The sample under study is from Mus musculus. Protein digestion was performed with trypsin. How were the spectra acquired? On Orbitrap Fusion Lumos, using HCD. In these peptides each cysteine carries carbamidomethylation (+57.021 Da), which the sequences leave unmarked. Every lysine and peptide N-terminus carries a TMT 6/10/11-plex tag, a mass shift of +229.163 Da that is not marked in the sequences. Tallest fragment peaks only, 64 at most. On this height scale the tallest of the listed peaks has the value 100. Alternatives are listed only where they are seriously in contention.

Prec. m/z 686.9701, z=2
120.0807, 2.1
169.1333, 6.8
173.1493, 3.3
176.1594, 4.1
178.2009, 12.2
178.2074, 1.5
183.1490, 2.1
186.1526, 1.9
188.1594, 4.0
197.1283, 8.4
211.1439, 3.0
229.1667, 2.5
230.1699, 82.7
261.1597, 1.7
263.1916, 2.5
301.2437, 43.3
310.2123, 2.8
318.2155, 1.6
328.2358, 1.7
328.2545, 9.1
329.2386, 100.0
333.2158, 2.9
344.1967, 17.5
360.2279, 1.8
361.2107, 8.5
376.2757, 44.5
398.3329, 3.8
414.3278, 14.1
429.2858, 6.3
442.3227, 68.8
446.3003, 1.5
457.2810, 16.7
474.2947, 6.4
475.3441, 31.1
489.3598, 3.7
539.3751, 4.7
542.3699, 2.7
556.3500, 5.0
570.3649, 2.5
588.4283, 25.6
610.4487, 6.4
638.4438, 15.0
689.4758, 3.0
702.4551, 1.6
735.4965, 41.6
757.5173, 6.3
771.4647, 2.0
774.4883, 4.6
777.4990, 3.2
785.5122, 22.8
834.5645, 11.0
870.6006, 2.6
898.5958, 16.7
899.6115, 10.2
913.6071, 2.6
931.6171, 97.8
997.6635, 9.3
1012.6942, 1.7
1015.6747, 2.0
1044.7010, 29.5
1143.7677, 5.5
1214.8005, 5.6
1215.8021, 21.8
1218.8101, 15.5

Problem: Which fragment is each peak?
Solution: {"imm(F)": 120.0807, "internal PV-CO": 169.1333, "internal LP-CO": 183.1490, "internal PV": 197.1283, "internal LP": 211.1439, "cleaved tag": 230.1699, "internal FL": 261.1597, "a1": 301.2437, "internal LPV": 310.2123, "b1": 329.2386, "internal PVF": 344.1967, "internal VFL": 360.2279, "y1": 376.2757, "a2": 414.3278, "b2": 442.3227, "internal LPVF": 457.2810, "y2": 475.3441, "b3": 539.3751, "internal PVFLV": 556.3500, "y3": 588.4283, "a4": 610.4487, "b4": 638.4438, "y4": 735.4965, "a5": 757.5173, "b5": 785.5122, "y5": 834.5645, "a6": 870.6006, "b6": 898.5958, "y6": 931.6171, "b7": 997.6635, "y7": 1044.7010}

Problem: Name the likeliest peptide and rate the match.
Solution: {"VLPVFLVK": "high"}